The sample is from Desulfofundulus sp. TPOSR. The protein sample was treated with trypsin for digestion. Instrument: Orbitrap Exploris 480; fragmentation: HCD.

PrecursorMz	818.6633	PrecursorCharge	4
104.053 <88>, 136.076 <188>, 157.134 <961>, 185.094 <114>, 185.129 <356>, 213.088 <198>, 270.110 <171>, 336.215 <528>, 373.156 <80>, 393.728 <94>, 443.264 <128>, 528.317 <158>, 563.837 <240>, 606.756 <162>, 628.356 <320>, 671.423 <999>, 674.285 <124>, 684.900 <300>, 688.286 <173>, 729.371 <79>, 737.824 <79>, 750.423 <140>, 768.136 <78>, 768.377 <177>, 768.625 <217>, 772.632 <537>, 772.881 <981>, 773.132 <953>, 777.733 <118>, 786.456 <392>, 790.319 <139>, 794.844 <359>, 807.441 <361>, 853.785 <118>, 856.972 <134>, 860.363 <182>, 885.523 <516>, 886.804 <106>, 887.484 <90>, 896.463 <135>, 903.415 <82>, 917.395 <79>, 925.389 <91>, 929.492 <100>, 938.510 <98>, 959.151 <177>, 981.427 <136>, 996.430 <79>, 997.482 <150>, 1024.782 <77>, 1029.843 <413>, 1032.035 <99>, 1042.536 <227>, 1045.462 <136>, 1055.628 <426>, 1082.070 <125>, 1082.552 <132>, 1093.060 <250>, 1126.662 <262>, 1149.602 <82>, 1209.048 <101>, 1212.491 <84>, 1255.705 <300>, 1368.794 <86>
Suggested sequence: ALPDGMGFNALTGEYVNMIEAGIVDPAKVTR + a sodium ion in place of a proton (+21.982 Da) (site open)
Estimated confidence: 90%
Other candidates: none
From protein: Chaperonin GroEL (groEL, A0A1M6E6S5)
Marked peaks:
104.053 <88> imm(M), 136.076 <188> imm(Y), 157.134 <961> a2, 185.094 <114> PD-CO internal, 185.129 <356> b2, 213.088 <198> PD internal, 270.110 <171> PDG internal, 336.215 <528> y6++, 373.156 <80> unassigned, 393.728 <94> y7++, 443.264 <128> y8++, 528.317 <158> y10++, 563.837 <240> y11++, 606.756 <162> unassigned, 628.356 <320> y12++, 671.423 <999> y6, 674.285 <124> unassigned, 684.900 <300> y13++, 688.286 <173> unassigned, 729.371 <79> unassigned, 737.824 <79> unassigned, 750.423 <140> y14++, 768.136 <78> unassigned, 768.377 <177> unassigned, 768.625 <217> unassigned, 772.632 <537> y29++++, 772.881 <981> y29++++ 13C, 773.132 <953> y29++++ 13C2, 777.733 <118> unassigned, 786.456 <392> y7, 790.319 <139> unassigned, 794.844 <359> unassigned, 807.441 <361> y15++, 853.785 <118> unassigned, 856.972 <134> y16++, 860.363 <182> unassigned, 885.523 <516> y8, 886.804 <106> unassigned, 887.484 <90> unassigned, 896.463 <135> y25+++, 903.415 <82> b9, 917.395 <79> unassigned, 925.389 <91> unassigned, 929.492 <100> y17-H2O++, 938.510 <98> y17++, 959.151 <177> y27+++, 981.427 <136> unassigned, 996.430 <79> unassigned, 997.482 <150> y28+++, 1024.782 <77> unassigned, 1029.843 <413> y29+++, 1032.035 <99> unassigned, 1042.536 <227> y19++, 1045.462 <136> unassigned, 1055.628 <426> y10, 1082.070 <125> unassigned, 1082.552 <132> unassigned, 1093.060 <250> y20++, 1126.662 <262> y11, 1149.602 <82> y21++, 1209.048 <101> unassigned, 1212.491 <84> unassigned, 1255.705 <300> y12, 1368.794 <86> y13